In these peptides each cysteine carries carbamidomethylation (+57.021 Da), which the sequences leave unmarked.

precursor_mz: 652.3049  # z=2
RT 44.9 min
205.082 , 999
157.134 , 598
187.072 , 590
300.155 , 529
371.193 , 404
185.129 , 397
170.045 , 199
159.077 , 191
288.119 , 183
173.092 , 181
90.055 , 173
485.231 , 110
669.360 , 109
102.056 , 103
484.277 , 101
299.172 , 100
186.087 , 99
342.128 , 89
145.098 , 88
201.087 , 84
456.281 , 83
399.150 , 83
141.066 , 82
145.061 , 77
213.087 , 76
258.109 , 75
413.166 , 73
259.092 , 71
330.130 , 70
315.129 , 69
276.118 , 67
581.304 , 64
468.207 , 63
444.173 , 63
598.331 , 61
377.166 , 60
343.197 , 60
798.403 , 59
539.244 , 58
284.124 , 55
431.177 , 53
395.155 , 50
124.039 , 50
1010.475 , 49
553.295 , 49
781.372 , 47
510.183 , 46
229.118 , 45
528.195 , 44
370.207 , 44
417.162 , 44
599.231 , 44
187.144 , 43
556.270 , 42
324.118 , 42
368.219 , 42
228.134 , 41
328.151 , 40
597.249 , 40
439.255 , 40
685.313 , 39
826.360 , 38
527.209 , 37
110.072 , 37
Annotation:
205.082	y2
157.134	a2
187.072	y2-18
300.155	b3
371.193	b4
185.129	b2
288.119	internal TAD
173.092	internal TA
90.055	y1
669.360	b7
102.056	immonium E
484.277	b5
299.172	internal ALN
186.087	internal NA
145.098	internal TA-28
201.087	internal AE
456.281	a5
258.109	y3-18
259.092	internal EE
330.130	internal AEE
315.129	internal NAE
276.118	y3
581.304	b6-17
444.173	internal NAEE
598.331	b6
377.166	y4
343.197	a4
798.403	b8
431.177	internal AEET
1010.475	b10-18
781.372	b8-17
229.118	internal LD
370.207	internal ALNA
417.162	internal ETAD
228.134	internal LN
Candidate sequences:
  ALDALNAEETADA (99%)
Modified residues: none; Mass error: +1.0 ppm; Explained intensity: 76%; Protein match: Rubrerythrin (Rr) (FRAAL5116, Q0RFI7); Residues: 134-146

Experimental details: Biological source: Frankia alni ACN14a. Sample conditions: strain: ACN14a. The peptides result from digestion with trypsin. The mass spectrometer was Q Exactive.